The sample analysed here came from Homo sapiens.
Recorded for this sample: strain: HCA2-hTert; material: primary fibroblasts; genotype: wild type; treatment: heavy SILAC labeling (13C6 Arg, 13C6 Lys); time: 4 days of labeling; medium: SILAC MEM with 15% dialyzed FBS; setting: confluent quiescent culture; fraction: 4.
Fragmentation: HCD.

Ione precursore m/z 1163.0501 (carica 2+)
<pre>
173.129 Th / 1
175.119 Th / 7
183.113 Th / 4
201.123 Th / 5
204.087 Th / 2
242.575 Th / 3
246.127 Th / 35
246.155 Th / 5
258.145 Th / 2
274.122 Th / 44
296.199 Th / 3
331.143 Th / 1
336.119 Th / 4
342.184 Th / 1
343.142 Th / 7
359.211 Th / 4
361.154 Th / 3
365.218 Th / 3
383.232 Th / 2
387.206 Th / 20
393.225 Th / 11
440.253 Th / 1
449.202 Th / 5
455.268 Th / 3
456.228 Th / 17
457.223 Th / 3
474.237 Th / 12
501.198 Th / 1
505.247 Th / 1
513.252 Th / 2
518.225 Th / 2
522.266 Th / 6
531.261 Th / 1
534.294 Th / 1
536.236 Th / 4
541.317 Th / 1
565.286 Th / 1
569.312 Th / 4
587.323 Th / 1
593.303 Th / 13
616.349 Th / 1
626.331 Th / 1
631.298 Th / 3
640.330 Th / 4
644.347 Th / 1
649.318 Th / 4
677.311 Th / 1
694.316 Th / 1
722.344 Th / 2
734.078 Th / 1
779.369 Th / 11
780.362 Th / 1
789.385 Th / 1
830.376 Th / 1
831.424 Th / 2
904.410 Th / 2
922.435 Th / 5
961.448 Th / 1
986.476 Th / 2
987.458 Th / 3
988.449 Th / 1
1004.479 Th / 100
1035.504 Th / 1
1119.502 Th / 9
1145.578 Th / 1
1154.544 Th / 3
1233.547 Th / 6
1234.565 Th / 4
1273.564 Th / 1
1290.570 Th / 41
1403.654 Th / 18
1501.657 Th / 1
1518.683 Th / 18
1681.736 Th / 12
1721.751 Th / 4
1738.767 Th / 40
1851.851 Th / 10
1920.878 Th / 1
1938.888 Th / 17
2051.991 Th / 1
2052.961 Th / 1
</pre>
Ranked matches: {"C(cam)LISLGYDIGNDPQGEAEFAR": "99%"}
Monoisotopic mass: 2324.0743 Da
Precursor error: +4.9 ppm
Matched intensity: 86%
Source protein: Alpha-actinin-1 (ACTN1, P12814)
Measured neutral mass: 2324.086 Da
Residues whose order the peaks leave open: C1-L2, P13-Q14
Peak annotations: 173.129 [internal-IS-CO], 175.119 [y1], 183.113 [internal-IS-H2O], 201.123 [internal-IS], 246.127 [a2], 246.155 [y2], 258.145 [internal-SLG], 274.122 [b2], 336.119 [internal-GYD], 359.211 [a3], 387.206 [b3], 393.225 [y3], 449.202 [internal-LGYD], 456.228 [b4-H2O], 474.237 [b4], 522.266 [y4], 569.312 [b5-H2O], 587.323 [b5], 593.303 [y5], 616.349 [a6], 626.331 [b6-H2O], 644.347 [b6], 722.344 [y6], 779.369 [y7], 922.435 [b8], 986.476 [y9-H2O], 987.458 [y9-NH3], 1004.479 [y9], 1119.502 [y10], 1233.547 [y11], 1290.570 [y12], 1403.654 [y13], 1501.657 [y14-NH3], 1518.683 [y14], 1681.736 [y15], 1721.751 [y16-NH3], 1738.767 [y16], 1851.851 [y17], 1920.878 [y18-H2O], 1938.888 [y18]